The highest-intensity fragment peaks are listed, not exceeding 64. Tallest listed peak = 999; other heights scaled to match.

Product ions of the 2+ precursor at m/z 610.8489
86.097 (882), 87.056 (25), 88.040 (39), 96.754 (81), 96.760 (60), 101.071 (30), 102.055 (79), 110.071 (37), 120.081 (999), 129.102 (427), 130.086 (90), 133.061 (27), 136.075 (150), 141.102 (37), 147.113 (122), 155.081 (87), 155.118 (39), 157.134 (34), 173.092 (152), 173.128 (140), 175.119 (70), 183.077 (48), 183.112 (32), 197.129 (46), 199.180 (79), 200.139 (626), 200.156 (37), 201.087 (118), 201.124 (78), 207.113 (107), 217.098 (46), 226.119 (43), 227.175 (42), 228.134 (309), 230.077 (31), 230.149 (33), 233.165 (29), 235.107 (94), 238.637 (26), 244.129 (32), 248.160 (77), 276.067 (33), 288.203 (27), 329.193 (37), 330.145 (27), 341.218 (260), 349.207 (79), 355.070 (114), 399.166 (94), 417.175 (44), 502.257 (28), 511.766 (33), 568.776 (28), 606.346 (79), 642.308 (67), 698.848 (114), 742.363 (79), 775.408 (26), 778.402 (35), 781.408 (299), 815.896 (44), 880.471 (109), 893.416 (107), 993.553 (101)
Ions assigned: y1 147.113, y7 781.408, y8 880.471, y9 993.553, b2 228.134, b3 341.218, y1-H2O 129.102, y1-NH3 130.086, a1 87.056, a2 200.139, VP internal 197.129, IL-CO internal 199.180, IL internal 227.175, imm(L/I) 86.097, imm(F) 120.081
Interpretation: NILVPTFTTSK
Confidence: very likely
Formula: C56H93N13O17; Explained intensity: 60%; Backbone bonds with an ion: 4 of 10; Protein: Cytochrome P450 (TRIADDRAFT_56208, B3RXH2); Position in protein: 112-122; Order not fixed by the main ion series: N1-I2, P5-S10

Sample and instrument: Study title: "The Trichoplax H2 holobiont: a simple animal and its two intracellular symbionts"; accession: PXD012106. The biological material was derived from Trichoplax sp. H2. Sample conditions: material: whole animals. The proteins had been digested by trypsin. Which instrument and fragmentation? Q Exactive and HCD.